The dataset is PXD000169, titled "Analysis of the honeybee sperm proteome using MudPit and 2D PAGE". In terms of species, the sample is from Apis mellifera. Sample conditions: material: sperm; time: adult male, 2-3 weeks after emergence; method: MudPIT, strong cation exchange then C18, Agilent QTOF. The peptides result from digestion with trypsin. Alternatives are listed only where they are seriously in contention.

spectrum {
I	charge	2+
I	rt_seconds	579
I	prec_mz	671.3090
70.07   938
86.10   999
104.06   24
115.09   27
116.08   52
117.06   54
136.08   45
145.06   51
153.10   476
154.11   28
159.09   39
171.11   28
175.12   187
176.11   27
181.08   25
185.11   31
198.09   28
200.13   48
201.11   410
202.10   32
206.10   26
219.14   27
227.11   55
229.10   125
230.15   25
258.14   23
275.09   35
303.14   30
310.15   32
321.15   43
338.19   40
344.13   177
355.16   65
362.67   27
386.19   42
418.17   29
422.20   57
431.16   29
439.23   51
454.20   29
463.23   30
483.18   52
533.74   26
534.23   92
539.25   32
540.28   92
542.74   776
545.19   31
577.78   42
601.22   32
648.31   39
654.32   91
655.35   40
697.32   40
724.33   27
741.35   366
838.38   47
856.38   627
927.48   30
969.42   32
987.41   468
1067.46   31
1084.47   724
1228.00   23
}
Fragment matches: P immonium 70.07; L/I immonium 86.10; a2 117.06; Y immonium 136.08; b2 145.06; y1 175.12; internal PM-CO 201.11; internal PM 229.10; a3 230.15; b3 258.14; y2-NH3 321.15; y2 338.19; internal PMD 344.13; y6-NH3^2+ 362.67; y3-NH3 422.20; internal PMDS 431.16; y3 439.23; y9-H2O^2+ 533.74; y9-NH3^2+ 534.23; y4 540.28; y9^2+ 542.74; y5 654.32; y6-NH3 724.33; y6 741.35; y7-H2O 838.38; y7 856.38; y8-H2O 969.42; y8 987.41; y9-NH3 1067.46; y9 1084.47
Proposed peptide: SGLPMDSNTTYR
Chance of being right: 99%
Modifications: none
Formula: C55H88N16O21S
Monoisotopic mass: 1340.6031 Da
Matched intensity: 80%
Backbone bonds with an ion: 10 of 11
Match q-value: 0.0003
From protein: Stabilizer of axonemal microtubules 1 isoform X1 (725523, A0A7M7H2L2)
Location: 63-74
Taxon: Apis mellifera
Measured neutral mass: 1340.603 Da
Residues whose order the peaks leave open: S1-G2